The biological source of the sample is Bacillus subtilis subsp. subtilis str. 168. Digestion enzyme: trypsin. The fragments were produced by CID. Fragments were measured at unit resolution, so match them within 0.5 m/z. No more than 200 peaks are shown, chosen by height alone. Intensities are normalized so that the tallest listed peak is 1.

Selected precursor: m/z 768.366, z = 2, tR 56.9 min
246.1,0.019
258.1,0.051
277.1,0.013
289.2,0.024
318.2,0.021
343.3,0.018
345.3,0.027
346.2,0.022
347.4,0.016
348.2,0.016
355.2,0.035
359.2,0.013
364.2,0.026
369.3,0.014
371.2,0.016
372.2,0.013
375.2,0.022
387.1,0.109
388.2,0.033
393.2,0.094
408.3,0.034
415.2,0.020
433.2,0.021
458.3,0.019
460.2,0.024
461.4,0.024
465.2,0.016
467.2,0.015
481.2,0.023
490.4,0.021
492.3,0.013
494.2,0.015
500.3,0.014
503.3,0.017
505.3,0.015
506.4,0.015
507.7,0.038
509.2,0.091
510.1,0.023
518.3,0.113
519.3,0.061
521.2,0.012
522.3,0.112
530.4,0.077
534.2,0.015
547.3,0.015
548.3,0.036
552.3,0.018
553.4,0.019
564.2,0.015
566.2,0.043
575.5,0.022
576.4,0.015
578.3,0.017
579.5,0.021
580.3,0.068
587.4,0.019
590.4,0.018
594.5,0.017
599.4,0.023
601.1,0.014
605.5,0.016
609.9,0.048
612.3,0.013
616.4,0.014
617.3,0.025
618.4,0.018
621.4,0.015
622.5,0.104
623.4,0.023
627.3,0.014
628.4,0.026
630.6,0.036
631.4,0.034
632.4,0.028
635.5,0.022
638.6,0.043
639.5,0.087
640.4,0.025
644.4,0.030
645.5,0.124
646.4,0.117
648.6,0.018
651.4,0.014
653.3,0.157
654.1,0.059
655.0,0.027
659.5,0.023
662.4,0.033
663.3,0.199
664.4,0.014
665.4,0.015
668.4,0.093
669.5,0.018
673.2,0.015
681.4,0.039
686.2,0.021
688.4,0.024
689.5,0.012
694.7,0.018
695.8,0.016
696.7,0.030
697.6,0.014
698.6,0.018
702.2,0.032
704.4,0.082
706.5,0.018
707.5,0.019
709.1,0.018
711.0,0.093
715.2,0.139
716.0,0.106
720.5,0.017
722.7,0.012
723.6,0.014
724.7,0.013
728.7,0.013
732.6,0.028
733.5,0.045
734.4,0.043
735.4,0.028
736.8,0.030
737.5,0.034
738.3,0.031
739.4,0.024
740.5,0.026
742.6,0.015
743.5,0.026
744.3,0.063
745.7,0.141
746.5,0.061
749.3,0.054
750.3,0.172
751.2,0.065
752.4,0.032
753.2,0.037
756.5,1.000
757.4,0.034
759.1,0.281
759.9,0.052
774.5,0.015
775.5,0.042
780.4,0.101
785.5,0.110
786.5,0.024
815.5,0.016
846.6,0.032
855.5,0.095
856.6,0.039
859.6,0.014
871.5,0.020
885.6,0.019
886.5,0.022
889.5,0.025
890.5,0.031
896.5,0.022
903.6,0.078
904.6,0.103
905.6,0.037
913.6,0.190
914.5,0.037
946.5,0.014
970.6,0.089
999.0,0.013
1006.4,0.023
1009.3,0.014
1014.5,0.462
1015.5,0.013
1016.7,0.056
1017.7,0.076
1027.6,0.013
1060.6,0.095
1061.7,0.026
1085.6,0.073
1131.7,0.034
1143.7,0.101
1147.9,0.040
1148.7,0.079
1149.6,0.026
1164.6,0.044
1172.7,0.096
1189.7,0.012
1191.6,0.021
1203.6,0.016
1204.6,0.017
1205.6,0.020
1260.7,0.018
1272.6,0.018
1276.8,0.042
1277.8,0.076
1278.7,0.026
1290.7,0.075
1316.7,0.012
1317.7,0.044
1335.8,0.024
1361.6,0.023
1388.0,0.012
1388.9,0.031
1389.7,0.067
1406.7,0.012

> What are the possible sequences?
  EAYSDDVPEGQVVK (0.99)

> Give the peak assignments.
y3 (345.3) | b3 (364.2) | b4-H2O (433.2) | y5 (530.4) | b5-H2O (548.3) | b5 (566.2) | a6 (653.3) | y6 (659.5) | b6-H2O (663.3) | b6-H2O isotope (664.4) | y12++ (668.4) | b6 (681.4) | y7 (756.5) | y7 isotope (757.4) | p-H2O++ (759.1) | b7 (780.4) | y8 (855.5) | y8 isotope (856.6) | y9 (970.6) | b9 (1006.4) | y10 (1085.6) | y11 (1172.7) | b11 (1191.6) | b12 (1290.7) | y12-H2O (1317.7) | y12 (1335.8)

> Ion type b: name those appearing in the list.
b3, b5, b6, b7, b9, b11 and b12.

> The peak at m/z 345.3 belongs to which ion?
Ion: y3. m/z: 345.3. Corresponds to the last 3 residues (VVK), charge 1+.

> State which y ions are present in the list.
y3, y5, y6, y7, y8, y9, y10, y11 and y12.

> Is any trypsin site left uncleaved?
Missed sites: 0.